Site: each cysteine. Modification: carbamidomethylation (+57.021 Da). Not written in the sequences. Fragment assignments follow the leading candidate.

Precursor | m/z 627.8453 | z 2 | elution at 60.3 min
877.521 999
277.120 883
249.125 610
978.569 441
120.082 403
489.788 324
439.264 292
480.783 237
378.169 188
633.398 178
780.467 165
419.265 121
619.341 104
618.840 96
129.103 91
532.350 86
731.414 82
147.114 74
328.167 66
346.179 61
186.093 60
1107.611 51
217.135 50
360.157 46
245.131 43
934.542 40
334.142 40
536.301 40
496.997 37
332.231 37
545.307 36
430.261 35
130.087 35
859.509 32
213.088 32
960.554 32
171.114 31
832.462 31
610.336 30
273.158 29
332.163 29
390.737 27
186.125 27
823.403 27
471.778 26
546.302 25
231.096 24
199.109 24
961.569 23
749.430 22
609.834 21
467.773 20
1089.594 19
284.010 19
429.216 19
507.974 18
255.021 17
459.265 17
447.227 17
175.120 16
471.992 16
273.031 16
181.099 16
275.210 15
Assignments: 120.082 imm. F, 129.103 y1-H2O, 130.087 y1-NH3, 147.114 y1, 171.114 int. TP-CO, 181.099 int. TP-H2O, 186.125 int. GK, 199.109 int. TP, 217.135 int. PF-CO, 245.131 int. PF, 249.125 a2, 273.158 int. SGK, 275.210 y2, 277.120 b2, 328.167 int. TPF-H2O, 332.231 y3, 346.179 int. TPF, 360.157 b3-H2O, 378.169 b3, 390.737 y7^2, 419.265 y4, 430.261 y8-H2O^2, 439.264 y8^2, 447.227 int. TPFT, 459.265 int. PFTL, 480.783 y9-H2O^2, 489.788 y9^2, 532.350 y5, 545.307 y10-H2O^2, 618.840 precursor-H2O^2, 619.341 precursor-H2O^2 isotope, 633.398 y6, 780.467 y7, 859.509 y8-H2O, 877.521 y8, 960.554 y9-H2O, 978.569 y9, 1089.594 y10-H2O, 1107.611 y10
Top hit: FETPFTLSGKK
Confidence: very high
Alternative assignments: none in contention
Modifications: none
Calculated monoisotopic mass: 1253.6656 Da
Precursor error: +8.3 ppm
Cleavages seen: 10 of 10
Protein match: Dedicator of cytokinesis protein 10 (DOCK10, Q96BY6)
Residues: 1979-1989
Species: Homo sapiens
Measured neutral mass: 1253.676 Da

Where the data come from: Species of origin: Homo sapiens. Fragmented by HCD.